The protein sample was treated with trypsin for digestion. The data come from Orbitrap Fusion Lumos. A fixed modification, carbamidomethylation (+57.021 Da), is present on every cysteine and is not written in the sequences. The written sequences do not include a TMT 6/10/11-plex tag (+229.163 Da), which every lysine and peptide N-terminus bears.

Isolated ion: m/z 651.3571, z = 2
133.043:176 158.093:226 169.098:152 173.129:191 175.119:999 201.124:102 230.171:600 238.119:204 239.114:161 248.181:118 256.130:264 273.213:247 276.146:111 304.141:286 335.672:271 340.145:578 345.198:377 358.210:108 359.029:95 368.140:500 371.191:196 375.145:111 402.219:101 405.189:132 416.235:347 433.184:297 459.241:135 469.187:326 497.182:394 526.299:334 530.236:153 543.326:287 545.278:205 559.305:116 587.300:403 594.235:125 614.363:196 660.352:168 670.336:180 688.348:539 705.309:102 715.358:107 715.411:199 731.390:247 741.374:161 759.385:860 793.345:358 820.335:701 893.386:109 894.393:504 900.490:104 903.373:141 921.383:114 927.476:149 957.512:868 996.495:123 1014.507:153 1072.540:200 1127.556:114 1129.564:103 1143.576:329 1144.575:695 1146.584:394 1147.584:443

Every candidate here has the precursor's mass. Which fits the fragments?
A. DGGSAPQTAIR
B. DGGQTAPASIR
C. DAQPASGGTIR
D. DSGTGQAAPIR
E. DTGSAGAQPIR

The answer is DGGQTAPASIR, option B. Matching b and y ions: 7 for A, 15 for B, 5 for C, 4 for D and 4 for E.

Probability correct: 99%
Identified fragments: 175.119 y1+, 543.326 y5+, 614.363 y6+, 715.411 y7+, 358.210 y7++, 900.490 y9+, 957.512 y10+, 345.198 b1+, 402.219 b2+, 459.241 b3+, 587.300 b4+, 688.348 b5+, 759.385 b6+, 927.476 b8+, 1014.507 b9+, 158.093 y1-NH3+, 526.299 y5-NH3+, 670.336 b5-H2O+, 741.374 b6-H2O+, 996.495 b9-H2O+, 559.305 a4+, 660.352 a5+, 731.390 a6+, 238.119 internal-PAS-H2O, 256.130 internal-PAS, 230.171 tag ion
Probable second peptide in the scan: ADECDTHTGACLGCR, 3+, precursor 651.28. Ions: 416.235 b2+, 545.278 b3+, 705.309 b4+, 793.345 y7+, 820.335 b5+, 894.393 y8+, 921.383 b6+